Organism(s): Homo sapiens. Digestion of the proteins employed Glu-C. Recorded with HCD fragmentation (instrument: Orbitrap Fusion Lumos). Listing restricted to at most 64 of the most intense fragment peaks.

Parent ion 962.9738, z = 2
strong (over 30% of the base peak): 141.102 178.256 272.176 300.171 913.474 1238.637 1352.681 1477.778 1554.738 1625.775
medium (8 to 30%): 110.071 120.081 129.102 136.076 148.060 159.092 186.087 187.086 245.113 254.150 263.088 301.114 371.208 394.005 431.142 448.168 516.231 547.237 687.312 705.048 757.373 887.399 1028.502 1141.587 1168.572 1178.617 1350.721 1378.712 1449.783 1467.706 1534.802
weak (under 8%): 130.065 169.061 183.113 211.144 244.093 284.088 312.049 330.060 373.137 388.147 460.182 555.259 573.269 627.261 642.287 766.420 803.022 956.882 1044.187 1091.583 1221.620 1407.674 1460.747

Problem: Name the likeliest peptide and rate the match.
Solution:
#1 LWASDNPLDRPLVGQDE (99%)

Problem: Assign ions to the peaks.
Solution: 148.060 y1, 159.092 W immonium, 186.087 int GQ, 211.144 int PL, 244.093 int QD, 263.088 y2, 272.176 a2, 300.171 b2, 301.114 int GQD, 371.208 b3, 373.137 y3-H2O, 388.147 int ASDN, 431.142 y4-NH3, 448.168 y4, 460.182 int WASD, 547.237 y5, 555.259 b5-H2O, 573.269 b5, 687.312 b6, 757.373 y7, 913.474 y8, 1028.502 y9, 1141.587 y10, 1168.572 b10, 1221.620 y11-NH3, 1238.637 y11, 1350.721 a12, 1352.681 y12, 1378.712 b12, 1449.783 a13, 1460.747 b13-NH3, 1467.706 y13, 1477.778 b13, 1534.802 b14, 1554.738 y14, 1625.775 y15

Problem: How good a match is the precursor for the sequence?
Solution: Error +0.2 ppm vs. calculated m/z 962.9736.